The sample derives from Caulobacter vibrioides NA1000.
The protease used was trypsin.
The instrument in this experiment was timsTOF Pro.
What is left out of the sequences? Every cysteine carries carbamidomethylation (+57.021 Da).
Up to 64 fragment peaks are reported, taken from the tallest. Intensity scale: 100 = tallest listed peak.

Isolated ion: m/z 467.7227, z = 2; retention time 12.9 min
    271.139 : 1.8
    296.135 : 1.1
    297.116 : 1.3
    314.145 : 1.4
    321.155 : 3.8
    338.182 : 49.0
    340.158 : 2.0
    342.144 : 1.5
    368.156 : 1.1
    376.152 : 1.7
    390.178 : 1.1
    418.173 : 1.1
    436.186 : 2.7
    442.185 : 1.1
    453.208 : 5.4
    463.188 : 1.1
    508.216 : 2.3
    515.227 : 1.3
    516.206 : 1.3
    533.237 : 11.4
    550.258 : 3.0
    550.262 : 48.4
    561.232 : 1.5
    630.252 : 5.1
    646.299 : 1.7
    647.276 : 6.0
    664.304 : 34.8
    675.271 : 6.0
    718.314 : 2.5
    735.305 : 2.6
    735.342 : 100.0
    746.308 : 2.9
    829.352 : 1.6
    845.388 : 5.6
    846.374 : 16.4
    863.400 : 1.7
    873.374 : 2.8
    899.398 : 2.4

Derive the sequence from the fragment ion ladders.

Precursor m/z = 467.7227, charge = 2+, neutral mass = 933.431 Da.

y-ion ladder, read starting at the C-terminus, from H2O plus a proton (19.018):
y2 338.182: +319.164 = maybe R + Y; order not shown
y3 453.208: +115.026 = D
y4 550.262: +97.054 = P
y5 664.304: +114.042 = N
y6 735.342: +71.038 = A
y7 863.400: +128.058 = Q
Between the last y ion and the whole peptide (MH+): 71.04 = A

What the steps support is AQANPD[319.164 Da]; they leave the rest open.

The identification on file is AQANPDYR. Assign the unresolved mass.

Gap 319.164 -> YR (319.164)
Its calculated mass is 933.430 Da, and the precursor gives 933.431.

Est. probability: 0.99
What each peak is:
735.342	y6
338.182	y2
550.262	y4
664.304	y5
846.374	y7-NH3
533.237	y4-NH3
647.276	y5-NH3
845.388	y7-H2O
453.208	y3
321.155	y2-NH3
436.186	y3-NH3
718.314	y6-NH3
271.139	b3
863.400	y7
646.299	y5-H2O
376.152	internal PDY
314.145	internal QAN
368.156	b4-NH3